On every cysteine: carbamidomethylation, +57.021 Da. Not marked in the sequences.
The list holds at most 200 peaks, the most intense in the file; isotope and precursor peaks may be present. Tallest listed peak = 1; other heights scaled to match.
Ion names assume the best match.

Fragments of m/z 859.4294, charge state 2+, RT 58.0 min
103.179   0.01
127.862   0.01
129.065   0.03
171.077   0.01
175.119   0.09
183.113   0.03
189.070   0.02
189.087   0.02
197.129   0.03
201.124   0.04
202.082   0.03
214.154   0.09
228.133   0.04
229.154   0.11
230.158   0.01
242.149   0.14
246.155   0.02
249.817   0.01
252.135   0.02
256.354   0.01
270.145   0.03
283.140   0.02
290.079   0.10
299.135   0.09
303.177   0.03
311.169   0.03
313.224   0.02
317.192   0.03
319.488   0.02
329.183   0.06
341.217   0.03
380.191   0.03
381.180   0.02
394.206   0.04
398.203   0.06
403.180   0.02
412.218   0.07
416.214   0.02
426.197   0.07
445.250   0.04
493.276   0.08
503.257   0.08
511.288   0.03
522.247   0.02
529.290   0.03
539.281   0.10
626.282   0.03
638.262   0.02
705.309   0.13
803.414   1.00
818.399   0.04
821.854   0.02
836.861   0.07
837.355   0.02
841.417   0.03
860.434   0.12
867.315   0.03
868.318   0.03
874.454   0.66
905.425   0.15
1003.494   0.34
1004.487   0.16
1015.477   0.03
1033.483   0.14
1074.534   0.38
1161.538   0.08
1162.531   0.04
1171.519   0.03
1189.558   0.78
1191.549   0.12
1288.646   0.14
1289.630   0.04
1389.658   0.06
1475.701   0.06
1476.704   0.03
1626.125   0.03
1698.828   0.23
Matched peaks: y1 = 175.119 | y2 = 246.155 | y3 = 317.192 | y4 = 445.250 | y7 = 803.414 | y8 = 874.454 | y9 = 1003.494 | y10 = 1074.534 | y11 = 1189.558 | b2 = 129.065 | b3 = 242.149 | b4 = 329.183 | b4-H2O = 311.169 | b5-H2O = 412.218 | b6-H2O = 511.288 | a3 = 214.154 | int. ST-H2O = 171.077 | int. IS-H2O = 183.113 | int. ST = 189.087 | int. IS = 201.124 | int. APN = 283.140 | int. STVD = 403.180
Top hit: GAISTVDAEAPNFQAAR 0.99
Elemental formula: C73H116N22O26
Backbone bonds with an ion: 12 of 16
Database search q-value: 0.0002
From protein: GH17930p (CG8278, Q961L5)
Organism: Drosophila melanogaster
Residues the ladder does not order: G1-A2, T5-V6, P11-F13
Probable co-eluting peptide: QISNLQQSISDAEQR/2 at m/z 858.93, with y2 = 303.177 | y4 = 503.257 | y6 = 705.309 | y7 = 818.399 | y8 = 905.425 | y9 = 1033.483 | y13 = 1475.701

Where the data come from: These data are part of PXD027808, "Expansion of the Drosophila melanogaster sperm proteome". Material from Drosophila melanogaster was analysed. Recorded for this sample: strain: w1118; material: sperm from seminal vesicles; time: 7 days old; medium: cornmeal medium. Proteins were subjected to digestion with trypsin. Acquisition was done on Q Exactive.